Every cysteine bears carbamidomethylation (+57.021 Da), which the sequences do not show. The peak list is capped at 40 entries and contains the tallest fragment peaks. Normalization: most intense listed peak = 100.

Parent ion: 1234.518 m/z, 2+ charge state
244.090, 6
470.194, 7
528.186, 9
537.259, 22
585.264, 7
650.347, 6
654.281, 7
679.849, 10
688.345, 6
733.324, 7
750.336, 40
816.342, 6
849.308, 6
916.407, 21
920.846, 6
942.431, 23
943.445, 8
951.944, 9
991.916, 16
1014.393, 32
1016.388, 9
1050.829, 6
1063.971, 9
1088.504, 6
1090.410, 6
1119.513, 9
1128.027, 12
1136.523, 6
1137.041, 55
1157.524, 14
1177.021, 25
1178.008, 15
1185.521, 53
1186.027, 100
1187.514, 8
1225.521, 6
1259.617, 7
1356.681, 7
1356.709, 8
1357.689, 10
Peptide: DKDQPPS[+79.9663]PS[+79.9663]PPPQSEALSSTSR
How sure: 0.90
Elemental formula: C96H156N28O44P2
Monoisotopic mass: 2467.0305 Da
Intensity explained: 57%
Cleavages seen: 5 of 21
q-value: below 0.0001
Protein's organism: Homo sapiens
Precursor neutral mass: 2467.021 Da
Matched peaks:
244.090, 6 none
470.194, 7 b4-17
528.186, 9 none
537.259, 22 y5
585.264, 7 none
650.347, 6 y6
654.281, 7 none
679.849, 10 none
688.345, 6 none
733.324, 7 none
750.336, 40 b7-98
816.342, 6 none
849.308, 6 none
916.407, 21 none
920.846, 6 none
942.431, 23 y18-98^2
943.445, 8 none
951.944, 9 none
991.916, 16 none
1014.393, 32 b9-98
1016.388, 9 none
1050.829, 6 none
1063.971, 9 y20-98^2
1088.504, 6 none
1090.410, 6 none
1119.513, 9 none
1128.027, 12 y21-98^2
1136.523, 6 none
1137.041, 55 none
1157.524, 14 none
1177.021, 25 y21^2
1178.008, 15 none
1185.521, 53 precursor-98^2
1186.027, 100 precursor-98^2+i
1187.514, 8 none
1225.521, 6 precursor-18^2
1259.617, 7 y12
1356.681, 7 y13
1356.709, 8 none
1357.689, 10 y13+i

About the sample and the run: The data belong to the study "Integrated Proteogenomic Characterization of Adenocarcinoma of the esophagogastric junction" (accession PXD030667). Source species: Homo sapiens. Digestion: trypsin. Recorded on autoflex.